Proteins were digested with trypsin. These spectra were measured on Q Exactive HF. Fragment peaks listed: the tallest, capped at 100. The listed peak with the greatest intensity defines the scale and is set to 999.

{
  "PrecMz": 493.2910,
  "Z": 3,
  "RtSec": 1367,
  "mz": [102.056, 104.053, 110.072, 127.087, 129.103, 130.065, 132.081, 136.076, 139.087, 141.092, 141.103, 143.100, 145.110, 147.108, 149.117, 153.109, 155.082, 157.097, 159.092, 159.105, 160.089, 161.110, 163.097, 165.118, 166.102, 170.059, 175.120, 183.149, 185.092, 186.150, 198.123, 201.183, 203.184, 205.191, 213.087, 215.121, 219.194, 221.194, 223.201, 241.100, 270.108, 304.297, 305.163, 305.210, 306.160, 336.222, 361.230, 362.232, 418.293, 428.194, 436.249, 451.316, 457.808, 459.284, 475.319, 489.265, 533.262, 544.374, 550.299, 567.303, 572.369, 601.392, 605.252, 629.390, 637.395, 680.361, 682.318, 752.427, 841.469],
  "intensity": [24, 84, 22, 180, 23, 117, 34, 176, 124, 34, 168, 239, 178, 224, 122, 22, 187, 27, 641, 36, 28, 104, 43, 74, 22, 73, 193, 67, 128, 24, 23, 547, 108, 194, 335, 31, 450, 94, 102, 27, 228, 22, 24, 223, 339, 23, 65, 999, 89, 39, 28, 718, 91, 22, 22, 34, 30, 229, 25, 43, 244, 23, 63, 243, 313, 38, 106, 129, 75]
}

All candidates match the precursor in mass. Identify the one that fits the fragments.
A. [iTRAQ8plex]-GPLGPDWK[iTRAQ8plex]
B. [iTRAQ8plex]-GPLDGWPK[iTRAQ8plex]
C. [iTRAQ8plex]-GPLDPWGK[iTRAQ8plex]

It's A: [iTRAQ8plex]-GPLGPDWK[iTRAQ8plex].

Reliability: very strong
Fragment ions:
* 451.316 = y(1)
* 637.395 = y(2)
* 752.427 = y(3)
* 362.232 = b(1)
* 459.284 = b(2)
* 572.369 = b(3)
* 629.390 = b(4)
* 841.469 = b(6)
* 544.374 = a(3)
* 601.392 = a(4)
* 270.108 = GPD internal
* 159.092 = imm(W)
* 305.210 = cleaved tag